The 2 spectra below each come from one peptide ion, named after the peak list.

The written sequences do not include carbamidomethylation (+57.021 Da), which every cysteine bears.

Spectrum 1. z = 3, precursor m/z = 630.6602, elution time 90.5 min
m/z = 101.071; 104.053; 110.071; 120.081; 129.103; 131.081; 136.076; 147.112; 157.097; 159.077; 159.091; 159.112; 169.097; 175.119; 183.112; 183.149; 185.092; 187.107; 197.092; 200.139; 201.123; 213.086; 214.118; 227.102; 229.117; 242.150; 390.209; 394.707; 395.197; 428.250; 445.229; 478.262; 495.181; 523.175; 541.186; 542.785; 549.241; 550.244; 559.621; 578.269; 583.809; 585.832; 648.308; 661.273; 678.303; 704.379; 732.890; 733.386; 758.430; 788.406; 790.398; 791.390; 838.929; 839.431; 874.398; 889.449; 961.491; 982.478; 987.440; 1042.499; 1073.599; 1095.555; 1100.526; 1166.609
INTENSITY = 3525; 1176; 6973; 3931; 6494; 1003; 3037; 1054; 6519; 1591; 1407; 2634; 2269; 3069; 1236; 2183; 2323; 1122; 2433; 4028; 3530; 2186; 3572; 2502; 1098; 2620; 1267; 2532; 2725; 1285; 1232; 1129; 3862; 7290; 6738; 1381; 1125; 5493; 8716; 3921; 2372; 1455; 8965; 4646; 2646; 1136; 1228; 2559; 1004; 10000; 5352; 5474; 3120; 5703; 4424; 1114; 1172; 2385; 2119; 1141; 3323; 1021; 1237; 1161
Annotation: 104.053: immonium M | 110.071: immonium H | 175.119: y1 | 197.092: b2-17 | 214.118: b2 | 242.150: int(GAI) | 390.209: y4 | 394.707: y8^2+ | 542.785: b12-18^2+ | 559.621: y18^3+ | 578.269: y6 | 583.809: y12^2+ | 704.379: y15^2+ | 732.890: y16^2+ | 788.406: y8 | 790.398: y17^2+ | 838.929: y18^2+ | 839.431: y18^2+ M+1 | 982.478: y10 | 1166.609: y12
Likeliest peptide: VNPN[Deamidated]GGAIALGHPLGMSGAR
Match probability: 0.90

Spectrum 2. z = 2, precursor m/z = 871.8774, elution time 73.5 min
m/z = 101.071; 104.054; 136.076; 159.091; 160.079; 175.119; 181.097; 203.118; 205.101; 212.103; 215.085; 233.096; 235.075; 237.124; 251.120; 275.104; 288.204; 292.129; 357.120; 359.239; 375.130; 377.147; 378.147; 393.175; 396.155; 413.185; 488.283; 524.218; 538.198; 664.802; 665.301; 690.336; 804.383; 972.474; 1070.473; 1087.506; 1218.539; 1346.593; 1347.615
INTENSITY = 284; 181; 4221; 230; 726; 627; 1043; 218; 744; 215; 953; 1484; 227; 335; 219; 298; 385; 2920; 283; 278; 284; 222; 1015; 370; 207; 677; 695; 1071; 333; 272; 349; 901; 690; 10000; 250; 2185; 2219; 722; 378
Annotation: 101.071: immonium Q | 104.054: immonium M | 136.076: immonium Y | 175.119: y1 | 205.101: a2 | 215.085: b2-18 | 233.096: b2 | 288.204: y2 | 292.129: int(YQ) | 359.239: y3 | 375.130: int(QMD) | 378.147: b3-18 | 393.175: int(TYQ) | 396.155: b3 | 488.283: y4 | 524.218: b4 | 538.198: int(YQMD) | 664.802: y12-18^2+ | 665.301: y12-18^2+ M+1 | 690.336: y6 | 804.383: y7 | 972.474: y9 | 1070.473: y10-17 | 1087.506: y10 | 1218.539: y11 | 1346.593: y12
Likeliest peptide: MTYQMDPANSDEALR with an M+1 precursor
Match probability: 0.99

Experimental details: For digestion, trypsin was used. The mass spectrometer used was Q Exactive HF, with HCD as the fragmentation method.